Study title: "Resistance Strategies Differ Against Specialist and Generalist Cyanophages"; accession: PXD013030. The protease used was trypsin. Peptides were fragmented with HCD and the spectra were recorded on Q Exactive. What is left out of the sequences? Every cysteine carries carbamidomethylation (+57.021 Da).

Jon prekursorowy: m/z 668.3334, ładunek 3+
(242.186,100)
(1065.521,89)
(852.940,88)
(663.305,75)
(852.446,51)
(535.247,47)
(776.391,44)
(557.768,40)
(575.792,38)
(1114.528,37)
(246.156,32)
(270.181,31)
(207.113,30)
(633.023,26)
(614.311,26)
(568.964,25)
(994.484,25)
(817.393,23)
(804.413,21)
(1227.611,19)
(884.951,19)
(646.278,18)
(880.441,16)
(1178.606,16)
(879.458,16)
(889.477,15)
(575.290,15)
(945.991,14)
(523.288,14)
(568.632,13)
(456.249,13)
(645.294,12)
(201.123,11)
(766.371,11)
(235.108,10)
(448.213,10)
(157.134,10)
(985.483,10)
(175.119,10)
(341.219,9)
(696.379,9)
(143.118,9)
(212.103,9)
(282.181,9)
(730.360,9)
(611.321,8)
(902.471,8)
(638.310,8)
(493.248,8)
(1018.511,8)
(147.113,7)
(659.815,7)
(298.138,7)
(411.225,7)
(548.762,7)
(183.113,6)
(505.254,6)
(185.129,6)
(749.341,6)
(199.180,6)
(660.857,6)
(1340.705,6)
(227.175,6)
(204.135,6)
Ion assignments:
- y1 +R, 175.119
- y2 +A, 246.156
- y4 +SD, 448.213
- y5 +S, 535.247
- y6 +Q, 663.305
- y7 +L, 776.391
- y8 +L, 889.477
- y9 +E, 1018.511
- y18++, 884.951
- b2 +SF, 235.108
- b5 +GGR, 505.254
- b8 +PGA, 730.360
- b9 +S, 817.393
- b11 +PA, 985.483
- b11++, 493.248
- b12 +E, 1114.528
- b12++, 557.768
- b13 +L, 1227.611
- b13++, 614.311
- b14 +L, 1340.705
- y6-H2O, 645.294
- y6-NH3, 646.278
- b12-H2O++, 548.762
- a2, 207.113
- internal PAE, 298.138
- internal PAEL, 411.225
Top hit: SFGGRPGASPAELLQSSDAR (0.90)
PTMs: none
Monoisotopic mass: 2001.9868 Da
Backbone bonds with an ion: 12 of 19
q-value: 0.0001
Measured neutral mass: 2001.978 Da
Order taken from the database: S1-F2, G3-R5, P6-A8, P10-A11, S17-D18